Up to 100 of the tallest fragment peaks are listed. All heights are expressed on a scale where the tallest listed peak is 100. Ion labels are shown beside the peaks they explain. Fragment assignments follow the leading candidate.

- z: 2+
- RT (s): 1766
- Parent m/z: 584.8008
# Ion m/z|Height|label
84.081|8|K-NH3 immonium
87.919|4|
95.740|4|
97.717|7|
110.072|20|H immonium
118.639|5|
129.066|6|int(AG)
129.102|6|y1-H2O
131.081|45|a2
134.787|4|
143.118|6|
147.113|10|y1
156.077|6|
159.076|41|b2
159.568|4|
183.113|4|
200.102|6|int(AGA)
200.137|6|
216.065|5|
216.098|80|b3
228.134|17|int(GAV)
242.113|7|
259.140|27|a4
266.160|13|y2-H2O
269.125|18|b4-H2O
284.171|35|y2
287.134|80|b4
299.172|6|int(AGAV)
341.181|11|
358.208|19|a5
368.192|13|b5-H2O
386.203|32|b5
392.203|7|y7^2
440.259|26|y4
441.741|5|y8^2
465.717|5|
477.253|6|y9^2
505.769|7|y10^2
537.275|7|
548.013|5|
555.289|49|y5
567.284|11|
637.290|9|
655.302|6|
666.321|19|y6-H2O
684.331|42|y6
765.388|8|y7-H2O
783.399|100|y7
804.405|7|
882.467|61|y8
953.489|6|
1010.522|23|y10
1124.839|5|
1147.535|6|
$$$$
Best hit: SAGAVVEN(+0.98)GVHK (99%)
Mods: deamidation on N8
Measured neutral mass: 1167.587 Da
Order not fixed by the main ion series: S1-A2, G9-V10

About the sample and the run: The biological source of the sample is Drosophila melanogaster. Whole flies lysed, anti-GFP immunoprecipitation (uMACS), methanol/ammonium acetate precipitation, reduction-alkylation, trypsin digestion; nanoLC C18 reversed-phase, Q Exactive Plus, positive mode DDA, HCD; spectral counting. Recorded for this sample: material: whole adult flies; extract: anti-GFP immunoprecipitate. Proteolytic enzyme: trypsin.